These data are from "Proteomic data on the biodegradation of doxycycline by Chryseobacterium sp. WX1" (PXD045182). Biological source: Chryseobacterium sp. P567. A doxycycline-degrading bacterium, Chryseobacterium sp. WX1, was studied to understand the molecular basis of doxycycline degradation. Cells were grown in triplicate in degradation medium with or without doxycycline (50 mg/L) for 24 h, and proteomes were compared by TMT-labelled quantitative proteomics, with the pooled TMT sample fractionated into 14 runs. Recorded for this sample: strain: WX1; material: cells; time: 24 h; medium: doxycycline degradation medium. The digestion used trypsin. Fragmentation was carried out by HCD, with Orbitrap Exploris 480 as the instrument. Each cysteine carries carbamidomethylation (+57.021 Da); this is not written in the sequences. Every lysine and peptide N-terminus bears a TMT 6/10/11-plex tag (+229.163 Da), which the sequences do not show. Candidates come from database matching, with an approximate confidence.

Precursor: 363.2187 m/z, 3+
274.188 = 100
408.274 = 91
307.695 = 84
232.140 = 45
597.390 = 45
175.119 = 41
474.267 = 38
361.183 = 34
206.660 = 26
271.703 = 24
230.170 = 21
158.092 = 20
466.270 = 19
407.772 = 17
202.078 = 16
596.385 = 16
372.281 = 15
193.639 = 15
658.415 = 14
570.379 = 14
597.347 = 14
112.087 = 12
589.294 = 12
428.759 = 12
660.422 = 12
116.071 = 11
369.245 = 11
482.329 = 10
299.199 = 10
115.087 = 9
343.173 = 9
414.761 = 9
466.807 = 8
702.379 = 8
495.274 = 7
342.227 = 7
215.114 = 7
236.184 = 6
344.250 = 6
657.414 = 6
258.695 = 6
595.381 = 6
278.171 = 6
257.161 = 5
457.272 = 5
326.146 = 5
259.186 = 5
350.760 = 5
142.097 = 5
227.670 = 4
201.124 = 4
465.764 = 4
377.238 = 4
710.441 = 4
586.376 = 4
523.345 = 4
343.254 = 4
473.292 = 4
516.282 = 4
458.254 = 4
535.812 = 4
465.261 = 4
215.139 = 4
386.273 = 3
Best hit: RIDIEGR
Estimated probability: 99%
PTMs: only the fixed ones; Backbone bonds with an ion: 6 of 6; Order taken from the database: none
Matched peaks: 307.695 (b3++), 232.140 (y2), 175.119 (y1), 474.267 (y4), 361.183 (y3), 230.170 (whole tag), 158.092 (y1-NH3), 193.639 (b1++), 112.087 (imm(R-NH3)), 589.294 (y5), 428.759 (b5++), 482.329 (b2-NH3), 343.173 (y3-H2O), 702.379 (y6), 215.114 (y2-NH3), 457.272 (b6++), 710.441 (b4-NH3), 386.273 (b1)